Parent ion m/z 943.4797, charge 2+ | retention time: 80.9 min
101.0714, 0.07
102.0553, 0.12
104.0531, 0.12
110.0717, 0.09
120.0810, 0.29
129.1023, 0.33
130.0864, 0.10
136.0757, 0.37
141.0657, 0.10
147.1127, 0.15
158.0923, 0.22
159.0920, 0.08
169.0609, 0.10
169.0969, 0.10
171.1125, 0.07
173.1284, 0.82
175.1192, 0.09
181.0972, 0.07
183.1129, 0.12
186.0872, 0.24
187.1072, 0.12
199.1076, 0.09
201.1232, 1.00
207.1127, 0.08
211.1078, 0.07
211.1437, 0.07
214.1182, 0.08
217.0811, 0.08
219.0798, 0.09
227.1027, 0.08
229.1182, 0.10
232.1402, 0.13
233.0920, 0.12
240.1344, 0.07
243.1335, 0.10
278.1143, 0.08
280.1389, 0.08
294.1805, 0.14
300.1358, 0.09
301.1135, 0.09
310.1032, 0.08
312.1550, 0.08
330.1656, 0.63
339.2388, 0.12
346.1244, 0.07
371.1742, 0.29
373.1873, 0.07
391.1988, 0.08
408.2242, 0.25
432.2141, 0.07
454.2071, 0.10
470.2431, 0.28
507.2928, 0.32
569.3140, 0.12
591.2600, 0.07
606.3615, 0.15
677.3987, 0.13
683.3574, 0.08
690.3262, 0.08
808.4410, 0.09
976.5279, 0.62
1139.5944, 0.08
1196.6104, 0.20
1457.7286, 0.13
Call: SLEVGGFGYPAMAVVNFK - almost certain, 99%
Mods: none
Formula: C88H132N20O24S
Calculated mass: 1884.9444 Da
Share of listed intensity explained: 73%
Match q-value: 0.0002
Annotation: 201.1232 b2; 173.1284 a2; 330.1656 b3; 976.5279 y9; 136.0757 imm. Y; 129.1023 y1-18; 507.2928 y4; 120.0810 imm. F; 371.1742 int. PAMA; 470.2431 int. PAMAV; 408.2242 y3; 1196.6104 y11; 147.1127 y1; 606.3615 y5; 294.1805 y2; 677.3987 y6; 1457.7286 y14; 183.1129 b2-18; 569.3140 int. PAMAVV; 102.0553 imm. E; 104.0531 imm. M; 229.1182 int. EV; 169.0969 int. PA; 243.1335 int. LE; 130.0864 y1-17; 300.1358 int. PAM; 808.4410 y7; 214.1182 int. VN; 1139.5944 y10; 312.1550 b3-18; 391.1988 y3-17; 211.1078 int. EV-18; 171.1125 int. AV; 373.1873 int. AMAV

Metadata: Species sampled: Drosophila melanogaster. The protease used was trypsin. Note that the data were acquired on Q Exactive with HCD fragmentation.